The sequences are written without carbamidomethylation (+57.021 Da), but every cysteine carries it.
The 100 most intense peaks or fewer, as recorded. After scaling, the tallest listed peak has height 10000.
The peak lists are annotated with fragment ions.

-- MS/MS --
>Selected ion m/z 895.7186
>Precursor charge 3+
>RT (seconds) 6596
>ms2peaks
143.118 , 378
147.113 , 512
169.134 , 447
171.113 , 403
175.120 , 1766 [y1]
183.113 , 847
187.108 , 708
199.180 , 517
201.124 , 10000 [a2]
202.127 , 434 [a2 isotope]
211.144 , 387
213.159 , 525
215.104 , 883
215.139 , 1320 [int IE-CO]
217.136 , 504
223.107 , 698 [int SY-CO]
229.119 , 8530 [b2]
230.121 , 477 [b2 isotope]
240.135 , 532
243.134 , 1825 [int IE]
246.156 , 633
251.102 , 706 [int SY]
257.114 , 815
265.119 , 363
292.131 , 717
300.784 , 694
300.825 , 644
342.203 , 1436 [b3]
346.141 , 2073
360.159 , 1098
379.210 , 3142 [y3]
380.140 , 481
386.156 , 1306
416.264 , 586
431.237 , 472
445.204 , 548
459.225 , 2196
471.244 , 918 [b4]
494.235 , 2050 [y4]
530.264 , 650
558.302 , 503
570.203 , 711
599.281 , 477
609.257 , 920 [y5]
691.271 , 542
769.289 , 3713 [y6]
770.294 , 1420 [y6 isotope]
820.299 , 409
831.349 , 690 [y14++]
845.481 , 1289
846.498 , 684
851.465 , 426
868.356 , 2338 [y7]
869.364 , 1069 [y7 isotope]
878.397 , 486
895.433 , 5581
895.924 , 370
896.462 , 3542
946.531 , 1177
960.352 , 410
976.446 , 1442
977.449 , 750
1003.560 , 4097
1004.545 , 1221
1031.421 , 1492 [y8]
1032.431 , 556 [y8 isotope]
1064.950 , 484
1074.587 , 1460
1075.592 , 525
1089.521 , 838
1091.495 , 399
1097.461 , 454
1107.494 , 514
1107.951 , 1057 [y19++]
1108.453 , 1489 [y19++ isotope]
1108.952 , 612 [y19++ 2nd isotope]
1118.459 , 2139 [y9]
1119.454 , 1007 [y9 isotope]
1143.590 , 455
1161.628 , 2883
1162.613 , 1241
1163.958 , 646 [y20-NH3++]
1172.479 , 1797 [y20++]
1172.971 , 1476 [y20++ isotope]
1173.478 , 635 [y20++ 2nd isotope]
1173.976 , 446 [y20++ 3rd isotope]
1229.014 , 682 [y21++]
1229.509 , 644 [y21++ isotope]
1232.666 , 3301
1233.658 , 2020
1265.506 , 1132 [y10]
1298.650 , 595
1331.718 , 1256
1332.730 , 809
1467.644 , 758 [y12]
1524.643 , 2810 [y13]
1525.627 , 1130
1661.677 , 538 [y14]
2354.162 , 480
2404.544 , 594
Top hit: DLIESSSYEHGTTFSYVCDDGFR
Estimated confidence: almost certain
PTMs: only the fixed ones | Explained intensity: 50% | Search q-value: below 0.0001 | Precursor neutral mass: 2684.134 Da | Residues the ladder does not order: D1-L2, S5-E9, G21-F22
Probably mixed in: VDMLVASAGTGGTITGIAR, 2+, precursor 895.48. Ions: b2 215.104, y2 246.156, b3 346.141, b4 459.225, y9 845.481, y10 946.531, y12 1074.587, y15 1331.718

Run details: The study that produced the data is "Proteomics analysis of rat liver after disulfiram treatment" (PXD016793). Species sampled: Rattus norvegicus. Recorded for this sample: strain: Sprague-Dawley; material: liver; treatment: disulfiram; dose: 100 mg/kg body weight; medium: standard diet; time: 12 weeks. Digest: trypsin. Data were collected with HCD fragmentation on Q Exactive.